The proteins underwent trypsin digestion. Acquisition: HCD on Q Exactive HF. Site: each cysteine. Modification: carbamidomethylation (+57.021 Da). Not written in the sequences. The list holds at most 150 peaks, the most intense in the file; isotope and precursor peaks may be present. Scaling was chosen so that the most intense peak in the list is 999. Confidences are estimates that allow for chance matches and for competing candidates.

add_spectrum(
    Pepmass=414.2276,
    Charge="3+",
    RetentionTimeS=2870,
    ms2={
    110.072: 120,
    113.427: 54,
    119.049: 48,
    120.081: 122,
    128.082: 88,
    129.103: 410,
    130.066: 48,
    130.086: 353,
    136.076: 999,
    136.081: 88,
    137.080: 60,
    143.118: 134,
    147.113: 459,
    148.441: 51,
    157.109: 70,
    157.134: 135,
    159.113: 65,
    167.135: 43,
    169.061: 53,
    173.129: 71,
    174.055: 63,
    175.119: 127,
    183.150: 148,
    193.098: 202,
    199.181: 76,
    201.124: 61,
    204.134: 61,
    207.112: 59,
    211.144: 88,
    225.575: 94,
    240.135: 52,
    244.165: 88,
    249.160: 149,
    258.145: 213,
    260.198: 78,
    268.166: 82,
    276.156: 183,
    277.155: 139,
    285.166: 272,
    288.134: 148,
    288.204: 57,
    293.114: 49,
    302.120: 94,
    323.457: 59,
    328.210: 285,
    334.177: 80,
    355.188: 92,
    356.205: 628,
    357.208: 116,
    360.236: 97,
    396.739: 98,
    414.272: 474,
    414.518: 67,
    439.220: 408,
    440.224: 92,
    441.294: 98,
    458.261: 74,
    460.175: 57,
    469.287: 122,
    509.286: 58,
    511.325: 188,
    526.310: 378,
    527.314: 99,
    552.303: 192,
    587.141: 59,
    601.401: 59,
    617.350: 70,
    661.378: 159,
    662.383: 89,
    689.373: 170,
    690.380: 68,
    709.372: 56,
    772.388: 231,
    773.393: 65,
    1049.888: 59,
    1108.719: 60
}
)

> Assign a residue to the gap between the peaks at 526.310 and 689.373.
Delta = 163.063; match: tyrosine (Y) (residue mass 163.063).

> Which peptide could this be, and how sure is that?
RQALGYIYEK 99%

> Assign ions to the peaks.
129.103 = y(1)-H2O; 130.066 = y(2)-NH3++; 130.086 = y(1)-NH3; 136.076 = immonium Y; 137.080 = immonium Y M+1; 147.113 = y(1); 249.160 = YI-CO internal; 258.145 = y(2)-H2O; 276.156 = y(2); 277.155 = YI internal; 285.166 = b(2); 293.114 = YE internal; 328.210 = a(3); 334.177 = LGY internal; 356.205 = b(3); 357.208 = b(3) M+1; 439.220 = y(3); 440.224 = y(3) M+1; 441.294 = a(4); 469.287 = b(4); 509.286 = b(5)-NH3; 526.310 = b(5); 527.314 = b(5) M+1; 552.303 = y(4); 661.378 = a(6); 662.383 = a(6) M+1; 689.373 = b(6); 690.380 = b(6) M+1; 772.388 = y(6); 773.393 = y(6) M+1

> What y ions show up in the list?
y1, y2, y3, y4 and y6.